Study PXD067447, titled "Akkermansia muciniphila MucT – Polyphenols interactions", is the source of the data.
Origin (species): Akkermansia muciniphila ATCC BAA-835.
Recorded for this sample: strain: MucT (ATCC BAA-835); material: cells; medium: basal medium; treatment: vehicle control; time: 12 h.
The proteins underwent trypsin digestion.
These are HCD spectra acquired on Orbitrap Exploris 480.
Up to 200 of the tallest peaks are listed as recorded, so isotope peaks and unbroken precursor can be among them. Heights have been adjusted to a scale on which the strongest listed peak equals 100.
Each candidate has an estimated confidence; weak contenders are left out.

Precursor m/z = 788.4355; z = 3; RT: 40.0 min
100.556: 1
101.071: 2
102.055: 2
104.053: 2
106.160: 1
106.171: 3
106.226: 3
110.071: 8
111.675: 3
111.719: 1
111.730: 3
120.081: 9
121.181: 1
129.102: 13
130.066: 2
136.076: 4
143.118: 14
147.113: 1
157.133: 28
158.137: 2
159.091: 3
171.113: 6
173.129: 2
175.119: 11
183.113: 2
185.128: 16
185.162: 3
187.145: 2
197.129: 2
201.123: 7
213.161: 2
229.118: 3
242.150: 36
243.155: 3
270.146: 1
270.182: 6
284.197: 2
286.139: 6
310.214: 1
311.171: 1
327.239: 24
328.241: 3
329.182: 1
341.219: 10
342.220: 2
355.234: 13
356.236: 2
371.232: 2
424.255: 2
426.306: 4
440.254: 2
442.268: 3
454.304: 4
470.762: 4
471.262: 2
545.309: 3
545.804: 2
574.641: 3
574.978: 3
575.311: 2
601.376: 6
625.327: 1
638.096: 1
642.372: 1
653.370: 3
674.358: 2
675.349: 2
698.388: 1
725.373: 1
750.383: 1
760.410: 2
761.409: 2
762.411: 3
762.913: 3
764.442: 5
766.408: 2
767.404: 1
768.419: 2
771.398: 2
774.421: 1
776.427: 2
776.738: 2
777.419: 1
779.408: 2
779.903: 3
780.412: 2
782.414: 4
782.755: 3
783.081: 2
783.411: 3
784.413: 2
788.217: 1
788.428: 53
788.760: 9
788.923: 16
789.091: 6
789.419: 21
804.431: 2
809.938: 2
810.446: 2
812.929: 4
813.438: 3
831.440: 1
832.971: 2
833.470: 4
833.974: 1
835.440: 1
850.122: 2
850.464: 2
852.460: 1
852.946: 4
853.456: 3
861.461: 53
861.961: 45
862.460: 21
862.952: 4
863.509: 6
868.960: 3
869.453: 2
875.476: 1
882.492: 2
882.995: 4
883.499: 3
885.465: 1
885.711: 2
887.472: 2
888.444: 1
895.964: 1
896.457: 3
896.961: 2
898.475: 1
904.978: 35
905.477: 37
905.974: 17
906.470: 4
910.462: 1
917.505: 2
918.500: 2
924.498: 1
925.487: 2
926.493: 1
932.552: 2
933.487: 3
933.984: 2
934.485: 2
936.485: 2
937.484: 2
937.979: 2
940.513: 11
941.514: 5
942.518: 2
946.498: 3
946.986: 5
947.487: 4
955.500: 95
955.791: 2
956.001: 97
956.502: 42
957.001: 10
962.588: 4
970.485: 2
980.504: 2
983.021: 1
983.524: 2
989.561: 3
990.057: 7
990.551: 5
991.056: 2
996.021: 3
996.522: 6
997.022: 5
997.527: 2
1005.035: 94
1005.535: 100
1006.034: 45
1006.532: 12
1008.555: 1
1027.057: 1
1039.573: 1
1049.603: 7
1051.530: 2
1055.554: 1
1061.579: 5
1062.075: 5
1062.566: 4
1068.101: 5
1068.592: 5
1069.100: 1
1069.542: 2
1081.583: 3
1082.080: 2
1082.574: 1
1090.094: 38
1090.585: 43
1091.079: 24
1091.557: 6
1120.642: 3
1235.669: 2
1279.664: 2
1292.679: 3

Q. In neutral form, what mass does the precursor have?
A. The expression (m/z − 1.00728) × 3 evaluates to 2362.285 Da.

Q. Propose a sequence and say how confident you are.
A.
* AIGIVTSPTGAVIQDMRHVLER | 99%

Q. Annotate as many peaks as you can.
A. y18^2 isotope (1005.535); y17^2 isotope (956.001); y17^2 (955.500); y18^2 (1005.035); y15^2 (861.461); y15^2 isotope (861.961); y18^2 2nd isotope (1006.034); y17^2 2nd isotope (956.502); y20^2 (1090.094); y16^2 isotope (905.477); b3 (242.150); y16^2 (904.978); a2 (157.133); a4 (327.239); y15^2 2nd isotope (862.460); y16^2 2nd isotope (905.974); b2 (185.128); internal IG-CO (143.118); b4 (355.234); y18^2 3rd isotope (1006.532); y1 (175.119); y7 (940.513); y17^2 3rd isotope (957.001); internal VIQ (341.219); Imm-H (110.071); internal VT (201.123); b12-H2O (1049.603); y18-NH3^2 (996.522); internal IG (171.113); internal GIV (270.182); y19^2 (1061.579); y17-NH3^2 (946.986); y18-NH3^2 isotope (997.022); y19^2 isotope (1062.075); y7 isotope (941.514); a5 (426.306); b5 (454.304); y17-NH3^2 isotope (947.487); y15-NH3^2 (852.946); y14^2 (812.929); y16^2 3rd isotope (906.470); y7^2 (470.762); y13^2 (762.411); b3 isotope (243.155); y20-NH3^2 (1081.583); a4 isotope (328.241); y16-NH3^2 (896.457); y18-H2O^2 (996.021); y13^2 isotope (762.913); y17-H2O^2 (946.498); y5 (653.370); internal IGI (284.197); b4 isotope (356.236); y18-NH3^2 2nd isotope (997.527); Imm-E (102.055); y20-NH3^2 isotope (1082.080); y7^2 isotope (471.262); y7 2nd isotope (942.518); y16-NH3^2 isotope (896.961); internal IV (213.161); internal VT-CO (173.129); y10-NH3 (1279.664); internal VT-H2O (183.113); Imm-Q (101.071); a2 isotope (158.137); internal GIVT (371.232); Imm-M (104.053); internal VIQ isotope (342.220); y8 (1055.554); y15-H2O^2 (852.460); internal TGAV (329.182); y16-H2O^2 (895.964); y20-NH3^2 2nd isotope (1082.574); y11^2 (698.388); b18^2 (924.498)
Further peaks fit a co-eluting peptide: GDLGDASVVYPLLMK/2 at m/z 789.42, with y1 (147.113); b3 (286.139); y5 (601.376); y6 (764.442); y7 (863.509); y10 (1120.642); y11 (1235.669)